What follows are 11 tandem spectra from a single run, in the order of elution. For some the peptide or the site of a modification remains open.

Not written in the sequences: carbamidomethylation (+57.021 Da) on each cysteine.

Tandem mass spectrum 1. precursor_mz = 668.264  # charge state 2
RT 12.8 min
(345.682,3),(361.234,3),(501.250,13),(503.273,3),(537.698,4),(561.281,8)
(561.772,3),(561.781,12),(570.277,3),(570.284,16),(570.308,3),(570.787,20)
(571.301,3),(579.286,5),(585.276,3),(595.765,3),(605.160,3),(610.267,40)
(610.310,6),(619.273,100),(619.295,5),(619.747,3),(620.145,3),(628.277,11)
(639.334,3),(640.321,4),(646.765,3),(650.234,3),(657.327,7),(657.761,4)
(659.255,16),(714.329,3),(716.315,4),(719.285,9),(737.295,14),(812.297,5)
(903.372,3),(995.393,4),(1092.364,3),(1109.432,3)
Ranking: {"RSLS[Phospho]GSS[Phospho]PCPK": "45%", "RS[Phospho]LSGSS[Phospho]PCPK": "40%", "other": "15%"}
Species: Homo sapiens
Peak annotations (best match): 501.250 (y4) | 537.698 (y9-H2O^2) | 570.277 (y5-H3PO4) | 570.308 (b6-H3PO4) | 619.273 (precursor-H3PO4^2) | 650.234 (y5-H2O) | 659.255 (precursor-H2O^2) | 714.329 (y7-H3PO4) | 737.295 (b7-H3PO4) | 812.297 (y7) | 1092.364 (b9)

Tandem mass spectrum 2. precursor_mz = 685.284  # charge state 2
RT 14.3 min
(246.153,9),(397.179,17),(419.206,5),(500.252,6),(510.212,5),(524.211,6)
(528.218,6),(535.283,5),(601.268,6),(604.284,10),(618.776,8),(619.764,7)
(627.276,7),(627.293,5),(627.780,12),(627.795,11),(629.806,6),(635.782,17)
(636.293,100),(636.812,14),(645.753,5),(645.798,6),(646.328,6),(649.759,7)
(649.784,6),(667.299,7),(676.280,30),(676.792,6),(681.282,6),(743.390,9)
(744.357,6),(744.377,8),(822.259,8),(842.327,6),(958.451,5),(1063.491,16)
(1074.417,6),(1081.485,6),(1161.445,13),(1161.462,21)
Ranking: {"AHSTMTGS[Phospho]GVDAR": "65%", "AHSTMT[Phospho]GSGVDAR": "30%"}
Species: Homo sapiens
Peak annotations (best match): 246.153 (y2) | 397.179 (b4) | 510.212 (b5-H2O) | 528.218 (b5) | 636.293 (precursor-H3PO4^2) | 649.759 (y12^2) | 744.357 (y8-H3PO4) | 842.327 (y8) | 1074.417 (y10) | 1161.462 (y11)

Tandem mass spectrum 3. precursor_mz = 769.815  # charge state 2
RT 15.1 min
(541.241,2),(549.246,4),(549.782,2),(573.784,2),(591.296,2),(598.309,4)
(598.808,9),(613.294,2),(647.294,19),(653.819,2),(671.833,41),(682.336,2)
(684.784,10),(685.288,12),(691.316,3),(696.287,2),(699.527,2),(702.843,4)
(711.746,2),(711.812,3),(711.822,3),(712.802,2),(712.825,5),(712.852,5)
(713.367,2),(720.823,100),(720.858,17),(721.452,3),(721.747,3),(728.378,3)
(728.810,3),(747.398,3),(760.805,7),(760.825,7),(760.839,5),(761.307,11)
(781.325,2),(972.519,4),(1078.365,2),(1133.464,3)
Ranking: {"RTLS[Phospho]NES[Phospho]EESVK": "35%", "RT[Phospho]LSNES[Phospho]EESVK": "15%", "other": "50%"}
Peak annotations (best match): 591.296 (y5) | 720.823 (precursor-H3PO4^2) | 760.805 (precursor-H2O^2) | 761.307 (precursor-NH3^2) | 781.325 (b6)

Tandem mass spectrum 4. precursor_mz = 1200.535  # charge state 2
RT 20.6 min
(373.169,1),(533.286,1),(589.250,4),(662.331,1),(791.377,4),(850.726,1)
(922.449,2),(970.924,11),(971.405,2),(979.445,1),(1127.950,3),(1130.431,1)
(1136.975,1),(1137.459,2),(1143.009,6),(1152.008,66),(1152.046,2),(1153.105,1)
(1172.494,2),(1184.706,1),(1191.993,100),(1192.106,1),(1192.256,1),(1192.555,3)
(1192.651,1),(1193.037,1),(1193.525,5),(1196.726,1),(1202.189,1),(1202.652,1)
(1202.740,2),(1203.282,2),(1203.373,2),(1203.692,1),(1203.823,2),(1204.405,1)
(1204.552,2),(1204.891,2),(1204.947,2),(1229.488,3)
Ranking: {"ESKDKPEIEDVGS[Phospho]DEEEEKK": "90%"}
Elemental formula: C95H155N24O46P | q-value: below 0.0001 | Species: Homo sapiens
Peak annotations: 533.286 (y4) | 662.331 (y5) | 791.377 (y6) | 970.924 (y16^2) | 979.445 (y17-H3PO4^2) | 1130.431 (y9) | 1191.993 (precursor-NH3^2) | 1229.488 (y10)

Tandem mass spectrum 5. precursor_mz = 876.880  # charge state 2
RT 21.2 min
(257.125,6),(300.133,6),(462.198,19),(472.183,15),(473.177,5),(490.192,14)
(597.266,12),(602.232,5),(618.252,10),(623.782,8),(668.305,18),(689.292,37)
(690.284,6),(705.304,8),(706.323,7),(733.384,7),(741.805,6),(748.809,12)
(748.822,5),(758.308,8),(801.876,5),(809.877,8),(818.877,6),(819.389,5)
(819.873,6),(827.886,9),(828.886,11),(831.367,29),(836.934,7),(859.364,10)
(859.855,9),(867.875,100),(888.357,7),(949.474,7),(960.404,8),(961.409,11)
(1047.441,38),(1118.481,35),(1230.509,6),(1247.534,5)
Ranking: {"QQSYQASEYASS[Phospho]PVK": "85%", "QQSYQASEYAS[Phospho]SPVK": "15%"}
Elemental formula: C72H110N19O30P | Species: Homo sapiens
Peak annotations (best match): 257.125 (b2) | 490.192 (b4-NH3) | 597.266 (y5) | 618.252 (b5-NH3) | 668.305 (y6) | 689.292 (b6-NH3) | 705.304 (y12^2) | 706.323 (b6) | 733.384 (y7-H3PO4) | 748.822 (y13^2) | 827.886 (precursor-H3PO4^2) | 831.367 (y7) | 867.875 (precursor-H2O^2) | 949.474 (y9-H3PO4) | 960.404 (y8) | 1047.441 (y9) | 1118.481 (y10)

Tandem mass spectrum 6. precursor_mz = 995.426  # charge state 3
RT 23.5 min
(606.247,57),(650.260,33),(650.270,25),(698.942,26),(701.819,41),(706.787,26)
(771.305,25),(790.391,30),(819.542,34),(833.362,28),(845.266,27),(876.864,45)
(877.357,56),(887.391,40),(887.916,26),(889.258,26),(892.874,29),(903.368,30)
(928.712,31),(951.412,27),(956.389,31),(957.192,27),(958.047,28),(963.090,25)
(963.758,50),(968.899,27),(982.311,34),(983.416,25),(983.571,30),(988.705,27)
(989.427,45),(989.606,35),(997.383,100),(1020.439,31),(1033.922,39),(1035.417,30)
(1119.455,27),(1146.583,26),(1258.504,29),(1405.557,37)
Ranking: {"HAGSPPGSVEEPSPGGENSPGGGGS[Phospho]PCLSSR": "50%", "HAGSPPGSVEEPSPGGENSPGGGGSPCLS[Phospho]SR": "5%", "HAGSPPGSVEEPSPGGENSPGGGGSPCLSS[Phospho]R": "5%", "other": "40%"}
Peak annotations (best match): 606.247 (y12^2) | 706.787 (y14^2) | 771.305 (y15^2) | 790.391 (b9) | 876.864 (y18^2) | 887.391 (b19^2) | 968.899 (y20^2) | 989.427 (precursor-H2O^3) | 1405.557 (b30^2)

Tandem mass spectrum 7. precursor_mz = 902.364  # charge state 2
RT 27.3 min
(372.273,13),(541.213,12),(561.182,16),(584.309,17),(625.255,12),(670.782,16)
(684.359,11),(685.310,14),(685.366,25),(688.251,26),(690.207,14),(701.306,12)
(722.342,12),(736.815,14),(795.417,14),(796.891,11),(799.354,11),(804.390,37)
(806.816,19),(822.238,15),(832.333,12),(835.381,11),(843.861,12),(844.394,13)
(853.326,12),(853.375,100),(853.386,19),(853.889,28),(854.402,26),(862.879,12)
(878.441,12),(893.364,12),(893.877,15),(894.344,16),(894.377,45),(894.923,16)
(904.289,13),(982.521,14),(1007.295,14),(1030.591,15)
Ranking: {"RSS[Phospho]S[Phospho]DEQGLSYSSLK": "20%", "RS[Phospho]SS[Phospho]DEQGLSYSSLK": "20%", "RS[Phospho]S[Phospho]SDEQGLSYSSLK": "15%", "other": "45%"}
Peak annotations (best match): 684.359 (y6) | 853.375 (precursor-H3PO4^2) | 893.364 (precursor-H2O^2) | 982.521 (y9) | 1007.295 (b8)

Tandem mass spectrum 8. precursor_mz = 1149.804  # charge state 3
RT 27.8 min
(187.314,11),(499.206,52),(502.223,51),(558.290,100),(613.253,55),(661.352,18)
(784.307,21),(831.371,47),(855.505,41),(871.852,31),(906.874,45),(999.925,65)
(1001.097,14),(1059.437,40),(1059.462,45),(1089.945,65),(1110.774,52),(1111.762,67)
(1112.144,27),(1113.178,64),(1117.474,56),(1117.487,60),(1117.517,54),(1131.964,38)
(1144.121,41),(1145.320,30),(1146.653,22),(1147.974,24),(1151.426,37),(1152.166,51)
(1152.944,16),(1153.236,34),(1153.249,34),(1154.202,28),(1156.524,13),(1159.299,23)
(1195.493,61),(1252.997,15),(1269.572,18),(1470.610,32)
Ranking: {"REESPMDVDQPS[Phospho]PSAQDTQS[Phospho]IASDGTPQGEK": "15%", "REESPMDVDQPS[Phospho]PSAQDTQSIAS[Phospho]DGTPQGEK": "10%", "REESPMDVDQPS[Phospho]PS[Phospho]AQDTQSIASDGTPQGEK": "10%", "REESPMDVDQPS[Phospho]PSAQDT[Phospho]QSIASDGTPQGEK": "5%", "other": "60%"}
Peak annotations (best match): 502.223 (b4) | 558.290 (y5) | 831.371 (y8) | 906.874 (y17^2) | 1059.437 (b9) | 1089.945 (b19^2) | 1144.121 (precursor-NH3^3)

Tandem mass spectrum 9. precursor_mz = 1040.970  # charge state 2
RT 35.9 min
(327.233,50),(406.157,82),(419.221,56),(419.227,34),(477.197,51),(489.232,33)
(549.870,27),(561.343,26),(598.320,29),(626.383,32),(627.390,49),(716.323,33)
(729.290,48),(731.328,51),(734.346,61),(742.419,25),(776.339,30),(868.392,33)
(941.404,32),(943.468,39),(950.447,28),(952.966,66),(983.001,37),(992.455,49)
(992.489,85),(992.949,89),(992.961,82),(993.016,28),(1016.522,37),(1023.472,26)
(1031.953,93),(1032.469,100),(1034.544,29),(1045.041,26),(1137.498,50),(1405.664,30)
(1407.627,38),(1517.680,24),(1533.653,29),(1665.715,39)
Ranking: {"SLAFEEGSQSTTIS[Phospho]SLSEK": "30%", "SLAFEEGSQSTTISS[Phospho]LSEK": "20%", "SLAFEEGSQS[Phospho]TTISSLSEK": "10%", "SLAFEEGSQSTTISSLS[Phospho]EK": "10%", "other": "30%"}
Peak annotations (best match): 419.227 (b4) | 477.197 (int(AFEE)) | 716.323 (b7-H2O) | 734.346 (b7) | 1031.953 (precursor-H2O^2) | 1032.469 (precursor-NH3^2) | 1034.544 (y10-H3PO4) | 1137.498 (b11) | 1533.653 (y14)

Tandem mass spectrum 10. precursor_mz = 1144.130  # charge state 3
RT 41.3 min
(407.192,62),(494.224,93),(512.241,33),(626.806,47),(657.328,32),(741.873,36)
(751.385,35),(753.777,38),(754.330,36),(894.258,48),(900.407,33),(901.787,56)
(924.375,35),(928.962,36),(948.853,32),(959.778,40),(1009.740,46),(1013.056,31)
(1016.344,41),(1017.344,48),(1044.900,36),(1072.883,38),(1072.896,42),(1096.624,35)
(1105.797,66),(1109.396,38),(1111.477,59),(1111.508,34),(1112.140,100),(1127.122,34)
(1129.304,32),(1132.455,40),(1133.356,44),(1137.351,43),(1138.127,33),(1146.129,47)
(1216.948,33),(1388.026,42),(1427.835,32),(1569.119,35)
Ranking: {"QQTIGELTQDTALTENDDSDEY[Phospho]EEMSEMK": "40%", "QQTIGELTQDTALTENDDS[Phospho]DEYEEMSEMK": "10%", "other": "50%"}
Peak annotations (best match): 407.192 (y3) | 494.224 (y4) | 657.328 (b6) | 1016.344 (y16^2) | 1072.883 (y17^2) | 1111.477 (precursor-H3PO4^3) | 1138.127 (precursor-H2O^3)

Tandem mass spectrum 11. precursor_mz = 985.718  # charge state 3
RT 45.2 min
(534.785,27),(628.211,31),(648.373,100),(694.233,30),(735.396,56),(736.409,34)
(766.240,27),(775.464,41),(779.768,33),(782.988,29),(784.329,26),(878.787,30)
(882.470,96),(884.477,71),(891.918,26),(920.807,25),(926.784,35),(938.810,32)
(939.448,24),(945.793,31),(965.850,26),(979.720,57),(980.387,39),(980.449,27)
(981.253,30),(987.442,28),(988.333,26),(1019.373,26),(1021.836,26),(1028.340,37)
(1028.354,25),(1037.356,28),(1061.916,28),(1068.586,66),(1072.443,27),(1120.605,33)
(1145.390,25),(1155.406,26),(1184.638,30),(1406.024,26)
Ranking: {"SEDDS[Phospho]AKFDS[Phospho]NEEDSASVFSPSFGLK": "25%", "S[Phospho]EDDSAKFDS[Phospho]NEEDSASVFSPSFGLK": "20%", "S[Phospho]EDDS[Phospho]AKFDSNEEDSASVFSPSFGLK": "20%", "S[Phospho]EDDSAKFDSNEEDS[Phospho]ASVFSPSFGLK": "5%", "other": "30%"}
Peak annotations (best match): 534.785 (y10^2) | 648.373 (y6) | 694.233 (b12-H3PO4^2) | 735.396 (y7) | 882.470 (y8) | 891.918 (y17-H3PO4^2) | 938.810 (b17-H3PO4^2) | 979.720 (precursor-H2O^3) | 1028.340 (b18-H2O^2) | 1037.356 (b18^2) | 1068.586 (y10) | 1145.390 (b20-H2O^2)

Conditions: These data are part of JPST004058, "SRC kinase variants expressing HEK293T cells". Biological source: Homo sapiens. The sample: strain: HEK293T; material: cell lysate; extract: TiO2 phosphopeptide enrichment; genotype: GFP only (control). Digestion protease: trypsin.